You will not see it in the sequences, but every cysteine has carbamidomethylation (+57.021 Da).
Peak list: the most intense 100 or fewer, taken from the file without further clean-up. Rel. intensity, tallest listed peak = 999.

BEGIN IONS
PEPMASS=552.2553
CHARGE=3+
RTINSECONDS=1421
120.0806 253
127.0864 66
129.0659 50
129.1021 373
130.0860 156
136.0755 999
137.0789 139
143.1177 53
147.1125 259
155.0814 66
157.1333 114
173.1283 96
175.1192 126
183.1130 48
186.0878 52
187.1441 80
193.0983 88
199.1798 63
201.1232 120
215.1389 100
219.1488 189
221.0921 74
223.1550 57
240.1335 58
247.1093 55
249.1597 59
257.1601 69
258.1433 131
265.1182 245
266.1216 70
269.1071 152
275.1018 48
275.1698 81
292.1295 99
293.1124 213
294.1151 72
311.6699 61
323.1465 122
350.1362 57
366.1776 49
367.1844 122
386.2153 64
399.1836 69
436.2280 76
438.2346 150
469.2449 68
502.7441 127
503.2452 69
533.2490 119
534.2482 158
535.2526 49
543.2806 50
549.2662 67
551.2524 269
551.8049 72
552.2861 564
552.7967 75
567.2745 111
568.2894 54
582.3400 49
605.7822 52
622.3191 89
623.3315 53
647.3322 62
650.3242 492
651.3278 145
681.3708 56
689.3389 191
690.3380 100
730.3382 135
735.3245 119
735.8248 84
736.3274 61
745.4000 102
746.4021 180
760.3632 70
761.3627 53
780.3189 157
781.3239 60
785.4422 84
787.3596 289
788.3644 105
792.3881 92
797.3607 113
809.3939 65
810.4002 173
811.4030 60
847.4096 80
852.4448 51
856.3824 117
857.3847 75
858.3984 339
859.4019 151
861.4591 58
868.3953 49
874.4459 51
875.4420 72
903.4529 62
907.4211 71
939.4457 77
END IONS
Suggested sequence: ANHIDVM[Oxidation]AGYEYQK
Probability correct: 99%
Elemental formula: C72H107N19O24S; Precursor error: -1.0 ppm; Backbone bonds with an ion: 11 of 13
Peak annotations: y1-18 129.10, y1-17 130.09, Imm-Y 136.08, Imm-Y isotope 137.08, y1 147.11, b2 186.09, y2-18 257.16, y2-17 258.14, y2 275.17, int(AGY) 292.13, b3 323.15, int(GYE) 350.14, int(HID) 366.18, b7^2 399.18, b4 436.23, y3 438.23, b5-18 533.25, y4-18 549.27, y4 567.27, b6 650.32, b6 isotope 651.33, y5 730.34, y6 787.36, y6 isotope 788.36, b7 797.36, y7 858.40, y7 isotope 859.40, b8 868.40

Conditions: The protease here was trypsin. Instrument used: Q Exactive HF. Fragmentation used: HCD.